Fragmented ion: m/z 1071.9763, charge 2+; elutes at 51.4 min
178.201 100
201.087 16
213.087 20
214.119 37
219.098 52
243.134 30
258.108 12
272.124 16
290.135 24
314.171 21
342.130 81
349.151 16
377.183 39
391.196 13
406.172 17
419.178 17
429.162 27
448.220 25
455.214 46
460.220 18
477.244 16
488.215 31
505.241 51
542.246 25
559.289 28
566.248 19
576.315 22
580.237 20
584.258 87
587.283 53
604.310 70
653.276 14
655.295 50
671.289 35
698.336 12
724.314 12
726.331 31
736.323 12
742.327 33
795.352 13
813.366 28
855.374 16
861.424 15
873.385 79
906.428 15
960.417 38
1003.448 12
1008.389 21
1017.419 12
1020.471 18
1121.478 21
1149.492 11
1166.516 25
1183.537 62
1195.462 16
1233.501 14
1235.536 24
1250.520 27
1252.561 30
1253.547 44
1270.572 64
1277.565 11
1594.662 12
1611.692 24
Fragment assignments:
  219.098 y2
  290.135 y3
  419.178 y4
  873.385 y8
  960.417 y9
  214.119 b2
  377.183 b3
  448.220 b4
  505.241 b5
  604.310 b6
  906.428 b9
  1020.471 b10
  1183.537 b11
  1270.572 b12
  1611.692 b15
  201.087 y2-H2O
  272.124 y3-H2O
  855.374 y8-H2O
  488.215 b5-NH3
  587.283 b6-NH3
  1003.448 b10-NH3
  1166.516 b11-NH3
  1252.561 b12-H2O
  1253.547 b12-NH3
  1594.662 b15-NH3
  477.244 a5
  576.315 a6
  213.087 internal PD
  243.134 internal EL
  314.171 internal LEA
  342.130 internal PDE
  349.151 internal NYA
  391.196 internal YAGV
  406.172 internal NYAG
  429.162 internal SPDE
  455.214 internal PDEL
  584.258 internal PDELE
  655.295 internal PDELEA
Best hit: VNYAGVSTNNYSPDELEAAE - 99%
Mods: none
Monoisotopic mass: 2141.9389 Da
Precursor mass error: -0.4 ppm
Explained intensity: 69%
Backbone bonds with an ion: 13 of 19

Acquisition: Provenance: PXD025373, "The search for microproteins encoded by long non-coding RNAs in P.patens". The origin of the sample is Physcomitrium patens. Endogenous peptide extraction as described previously; LC-MS/MS on a Q Exactive HF. No enzymatic digestion preceded the measurement of these peptides. Spectra from Q Exactive HF, fragmentation method HCD.